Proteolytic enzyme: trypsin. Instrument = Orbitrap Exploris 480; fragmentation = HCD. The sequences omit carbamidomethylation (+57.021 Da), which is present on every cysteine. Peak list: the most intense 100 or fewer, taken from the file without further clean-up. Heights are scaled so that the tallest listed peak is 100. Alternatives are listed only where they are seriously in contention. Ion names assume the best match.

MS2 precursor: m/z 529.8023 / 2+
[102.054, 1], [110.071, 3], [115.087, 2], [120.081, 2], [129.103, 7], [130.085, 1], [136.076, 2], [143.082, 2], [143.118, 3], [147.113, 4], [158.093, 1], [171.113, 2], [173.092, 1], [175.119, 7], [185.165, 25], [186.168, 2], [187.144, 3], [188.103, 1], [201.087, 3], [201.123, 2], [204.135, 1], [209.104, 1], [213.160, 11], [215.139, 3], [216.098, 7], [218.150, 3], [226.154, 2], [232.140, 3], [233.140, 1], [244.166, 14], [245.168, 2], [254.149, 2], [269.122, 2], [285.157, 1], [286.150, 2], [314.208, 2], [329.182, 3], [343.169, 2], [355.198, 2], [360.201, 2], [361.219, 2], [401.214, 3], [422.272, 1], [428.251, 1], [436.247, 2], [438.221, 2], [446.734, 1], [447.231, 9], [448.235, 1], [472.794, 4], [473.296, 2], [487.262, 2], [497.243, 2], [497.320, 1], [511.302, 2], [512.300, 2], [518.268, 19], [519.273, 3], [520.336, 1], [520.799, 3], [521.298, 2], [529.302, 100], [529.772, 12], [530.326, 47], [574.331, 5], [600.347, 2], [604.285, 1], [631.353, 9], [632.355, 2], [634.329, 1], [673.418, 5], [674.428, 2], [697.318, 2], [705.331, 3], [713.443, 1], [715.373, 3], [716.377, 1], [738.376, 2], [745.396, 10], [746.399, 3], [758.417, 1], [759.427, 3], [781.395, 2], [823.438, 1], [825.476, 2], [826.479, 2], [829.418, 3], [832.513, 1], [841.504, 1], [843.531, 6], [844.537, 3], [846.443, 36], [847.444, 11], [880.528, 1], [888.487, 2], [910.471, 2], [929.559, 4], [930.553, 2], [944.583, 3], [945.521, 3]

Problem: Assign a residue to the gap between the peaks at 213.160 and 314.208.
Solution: The gap comes to 101.048. The residue that fits is threonine (T), residue mass 101.048.

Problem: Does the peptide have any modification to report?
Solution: None.

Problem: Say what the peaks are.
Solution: 175.119: y1 +R | 360.201: y3 +NA | 447.231: y4 +S | 518.268: y5 +A | 631.353: y6 +L | 745.396: y7 +N | 846.443: y8 +T | 945.521: y9 +V | 213.160: b2 +LV | 314.208: b3 +T | 428.251: b4 +N | 158.093: y1-NH3 | 343.169: y3-NH3 | 829.418: y8-NH3 | 185.165: a2 | 520.799: parent-H2O++ | 188.103: internal-TN-CO | 201.123: internal-VT | 216.098: internal-TN | 329.182: internal-TNL | 186.168: a2 13C | 448.235: y4 13C | 519.273: y5 13C | 521.298: parent-H2O++ 13C | 632.355: y6 13C | 746.399: y7 13C | 847.444: y8 13C

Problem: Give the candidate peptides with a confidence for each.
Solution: LVTNLASNAR (prob. 99%)

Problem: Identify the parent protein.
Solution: histidine kinase (RL3453, Q1MDN6, Rhizobium johnstonii), residues 359 to 368 (shared; other genes: 11).

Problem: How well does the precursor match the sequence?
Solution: The m/z should be 529.8013 in theory, so the error is +1.9 ppm.

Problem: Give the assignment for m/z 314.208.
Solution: The peak at m/z 314.208 comes from b3, that is, the first 3 residues (LVT), charge 1+.

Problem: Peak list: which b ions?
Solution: b2, b3 and b4.